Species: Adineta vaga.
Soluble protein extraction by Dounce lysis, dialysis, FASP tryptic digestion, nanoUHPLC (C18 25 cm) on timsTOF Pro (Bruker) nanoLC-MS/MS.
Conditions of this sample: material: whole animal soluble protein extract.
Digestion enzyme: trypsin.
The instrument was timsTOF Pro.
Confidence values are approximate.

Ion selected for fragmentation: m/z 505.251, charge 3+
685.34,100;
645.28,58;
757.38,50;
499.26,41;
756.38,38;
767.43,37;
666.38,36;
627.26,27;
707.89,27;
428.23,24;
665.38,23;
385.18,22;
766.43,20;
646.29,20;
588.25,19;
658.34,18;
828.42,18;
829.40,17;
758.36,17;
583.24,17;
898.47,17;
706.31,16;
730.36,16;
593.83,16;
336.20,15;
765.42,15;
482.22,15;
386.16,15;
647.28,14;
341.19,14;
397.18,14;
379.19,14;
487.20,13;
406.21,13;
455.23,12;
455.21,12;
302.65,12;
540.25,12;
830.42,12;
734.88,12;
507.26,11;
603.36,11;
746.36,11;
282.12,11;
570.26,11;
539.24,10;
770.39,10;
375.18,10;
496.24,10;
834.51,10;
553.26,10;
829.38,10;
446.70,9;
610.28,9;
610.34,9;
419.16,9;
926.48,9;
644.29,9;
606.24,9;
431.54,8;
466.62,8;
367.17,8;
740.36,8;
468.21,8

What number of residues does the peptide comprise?
A total of 14 residues.

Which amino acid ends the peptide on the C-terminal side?
K = lysine.

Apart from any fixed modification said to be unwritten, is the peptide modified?
Yes, this peptide has cyclisation to pyroglutamate on the N-terminus.

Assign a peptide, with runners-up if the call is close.
[-17.0265]-QHHTTGLAWASHGK
Match probability: 99%

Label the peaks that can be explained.
internal-SHG 282.12 | y3 341.19 | b3 386.16 | internal-HTTG 397.18 | y4 428.23 | internal-WASH 482.22 | b4 487.20 | y5 499.26 | b5 588.25 | b6-H2O 627.26 | b6 645.28 | y6 685.34 | a7 730.36 | b7-H2O 740.36 | y7 756.38 | b7 758.36 | b8 829.40 | y9 926.48

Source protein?
Adenylyl cyclase-associated protein (EDS130_LOCUS3959, A0A813RNM0, Adineta ricciae), residues 205 to 218; number of other genes with the same peptide: 2.

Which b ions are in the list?
b3, b4, b5, b6, b7 and b8.